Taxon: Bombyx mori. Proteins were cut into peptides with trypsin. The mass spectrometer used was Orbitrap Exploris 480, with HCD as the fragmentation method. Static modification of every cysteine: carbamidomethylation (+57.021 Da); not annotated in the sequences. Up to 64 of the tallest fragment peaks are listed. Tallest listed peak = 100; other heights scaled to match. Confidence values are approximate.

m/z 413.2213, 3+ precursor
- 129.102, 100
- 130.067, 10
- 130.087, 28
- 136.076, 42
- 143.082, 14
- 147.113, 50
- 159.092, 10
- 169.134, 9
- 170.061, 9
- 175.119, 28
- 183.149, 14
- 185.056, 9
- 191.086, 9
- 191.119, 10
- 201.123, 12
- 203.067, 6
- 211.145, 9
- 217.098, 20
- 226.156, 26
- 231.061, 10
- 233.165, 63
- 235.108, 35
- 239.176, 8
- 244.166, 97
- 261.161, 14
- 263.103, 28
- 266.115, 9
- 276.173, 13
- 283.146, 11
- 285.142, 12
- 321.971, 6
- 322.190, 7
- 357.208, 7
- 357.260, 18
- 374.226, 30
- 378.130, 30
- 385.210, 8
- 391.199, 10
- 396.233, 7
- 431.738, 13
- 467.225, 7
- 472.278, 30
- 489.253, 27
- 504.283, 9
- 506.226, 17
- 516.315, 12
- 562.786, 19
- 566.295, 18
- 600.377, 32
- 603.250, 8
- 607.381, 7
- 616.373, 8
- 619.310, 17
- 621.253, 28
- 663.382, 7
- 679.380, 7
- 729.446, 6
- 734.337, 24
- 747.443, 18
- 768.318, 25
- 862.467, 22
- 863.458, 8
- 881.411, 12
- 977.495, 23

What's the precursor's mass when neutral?
The neutral mass is 1236.642 Da, from (m/z − 1.00728) × 3.

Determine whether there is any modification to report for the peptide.
Nope.

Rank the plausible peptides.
{"LFDDFKDLPK": "99%"}

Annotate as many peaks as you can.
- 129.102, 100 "y(1)-H2O"
- 130.067, 10 "none"
- 130.087, 28 "y(1)-NH3"
- 136.076, 42 "none"
- 143.082, 14 "none"
- 147.113, 50 "y(1)"
- 159.092, 10 "none"
- 169.134, 9 "none"
- 170.061, 9 "none"
- 175.119, 28 "none"
- 183.149, 14 "none"
- 185.056, 9 "none"
- 191.086, 9 "none"
- 191.119, 10 "none"
- 201.123, 12 "none"
- 203.067, 6 "none"
- 211.145, 9 "none"
- 217.098, 20 "none"
- 226.156, 26 "y(2)-H2O"
- 231.061, 10 "none"
- 233.165, 63 "a(2)"
- 235.108, 35 "none"
- 239.176, 8 "none"
- 244.166, 97 "y(2)"
- 261.161, 14 "b(2)"
- 263.103, 28 "none"
- 266.115, 9 "none"
- 276.173, 13 "none"
- 283.146, 11 "none"
- 285.142, 12 "none"
- 321.971, 6 "none"
- 322.190, 7 "none"
- 357.208, 7 "none"
- 357.260, 18 "none"
- 374.226, 30 "y(6)++"
- 378.130, 30 "int. FDD"
- 385.210, 8 "none"
- 391.199, 10 "int. DFK"
- 396.233, 7 "none"
- 431.738, 13 "y(7)++"
- 467.225, 7 "none"
- 472.278, 30 "y(4)"
- 489.253, 27 "y(8)++"
- 504.283, 9 "int. FKDL"
- 506.226, 17 "int. DDFK"
- 516.315, 12 "none"
- 562.786, 19 "y(9)++"
- 566.295, 18 "none"
- 600.377, 32 "y(5)"
- 603.250, 8 "none"
- 607.381, 7 "none"
- 616.373, 8 "none"
- 619.310, 17 "none"
- 621.253, 28 "none"
- 663.382, 7 "none"
- 679.380, 7 "none"
- 729.446, 6 "none"
- 734.337, 24 "none"
- 747.443, 18 "y(6)"
- 768.318, 25 "none"
- 862.467, 22 "y(7)"
- 863.458, 8 "none"
- 881.411, 12 "b(7)"
- 977.495, 23 "y(8)"